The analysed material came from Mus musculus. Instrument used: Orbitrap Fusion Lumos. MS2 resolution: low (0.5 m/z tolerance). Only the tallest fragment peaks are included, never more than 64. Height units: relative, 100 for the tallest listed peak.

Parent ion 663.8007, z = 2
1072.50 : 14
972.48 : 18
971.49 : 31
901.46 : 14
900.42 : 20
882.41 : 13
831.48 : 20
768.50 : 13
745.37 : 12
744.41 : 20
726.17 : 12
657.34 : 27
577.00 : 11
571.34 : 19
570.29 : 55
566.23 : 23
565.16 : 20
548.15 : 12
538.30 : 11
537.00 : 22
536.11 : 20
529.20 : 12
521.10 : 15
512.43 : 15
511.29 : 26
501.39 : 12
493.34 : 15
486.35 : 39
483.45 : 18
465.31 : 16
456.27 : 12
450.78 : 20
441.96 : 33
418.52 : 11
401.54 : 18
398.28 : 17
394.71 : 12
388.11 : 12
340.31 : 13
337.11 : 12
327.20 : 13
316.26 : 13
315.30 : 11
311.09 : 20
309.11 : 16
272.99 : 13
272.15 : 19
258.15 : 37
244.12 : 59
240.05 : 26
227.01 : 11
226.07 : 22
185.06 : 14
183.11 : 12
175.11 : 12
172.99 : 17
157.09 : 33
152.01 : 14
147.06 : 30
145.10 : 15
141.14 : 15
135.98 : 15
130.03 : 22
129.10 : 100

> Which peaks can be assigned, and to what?
mz,ion
129.10,a2+
244.12,y2+
570.29,y6+
486.35,y11-H3PO4++
258.15,b3+
157.09,b2+
971.49,y11-H3PO4+
147.06,y1+
657.34,y7+
240.05,b3-H2O+
744.41,y8+
831.48,y9+
900.42,y10-H3PO4+
311.09,b4-H2O+
565.16,b6-H2O+
571.34,y6+ isotope
972.48,y11-H3PO4+ isotope
398.28,b5-H3PO4+
901.46,y10-H3PO4+ isotope
1072.50,y12-H3PO4+
745.37,y8+ isotope
456.27,y5-NH3+
315.30,y3+

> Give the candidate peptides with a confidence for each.
GVTAS(+79.97)SSSPASAPK
Confidence in the match: fairly confident

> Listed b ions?
b2 and b3.

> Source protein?
Neural cell adhesion molecule 1 (Ncam1, P13595), residues 880 to 893.

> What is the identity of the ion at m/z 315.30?
The annotation at m/z 315.30 is y3+, which stands for the last 3 residues (APK), charge 1+.